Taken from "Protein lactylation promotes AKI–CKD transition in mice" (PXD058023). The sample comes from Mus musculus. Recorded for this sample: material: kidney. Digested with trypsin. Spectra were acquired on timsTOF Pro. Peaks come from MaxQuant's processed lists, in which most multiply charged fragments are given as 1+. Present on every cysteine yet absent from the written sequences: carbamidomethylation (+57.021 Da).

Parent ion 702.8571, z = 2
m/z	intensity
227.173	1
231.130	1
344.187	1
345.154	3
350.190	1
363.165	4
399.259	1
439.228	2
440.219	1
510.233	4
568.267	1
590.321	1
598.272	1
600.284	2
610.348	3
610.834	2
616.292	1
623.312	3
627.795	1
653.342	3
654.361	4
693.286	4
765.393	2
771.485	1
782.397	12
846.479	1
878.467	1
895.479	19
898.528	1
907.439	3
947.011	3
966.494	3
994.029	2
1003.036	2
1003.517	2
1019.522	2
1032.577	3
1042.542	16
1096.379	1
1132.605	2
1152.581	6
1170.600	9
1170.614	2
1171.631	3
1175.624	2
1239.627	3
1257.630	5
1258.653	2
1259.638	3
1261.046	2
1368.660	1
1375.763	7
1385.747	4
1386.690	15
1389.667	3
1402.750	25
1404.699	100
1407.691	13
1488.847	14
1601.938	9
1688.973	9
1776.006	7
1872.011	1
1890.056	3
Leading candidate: FSQFLEK[hydroxyisobutyryl]EYK (0.85)
Modifications: hydroxyisobutyrylation on K7 | Calculated mass: 1403.6973 Da | Explained intensity: 51% | Bond coverage: 7 of 9 | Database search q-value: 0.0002 | Source protein: Glycogen phosphorylase, liver form (Pygl, Q9ET01) | Position in protein: 546-555 | Protein's organism: Mus musculus | Measured neutral mass: 1403.700 Da
Ions assigned:
* 1404.699 = parent
* 895.479 = y6
* 1042.542 = y7
* 782.397 = y5
* 1170.600 = y8
* 1152.581 = y8-H2O
* 1257.630 = y9
* 363.165 = b3
* 510.233 = b4
* 345.154 = b3-H2O
* 653.342 = y4
* 966.494 = b7
* 1239.627 = y9-H2O
* 623.312 = b5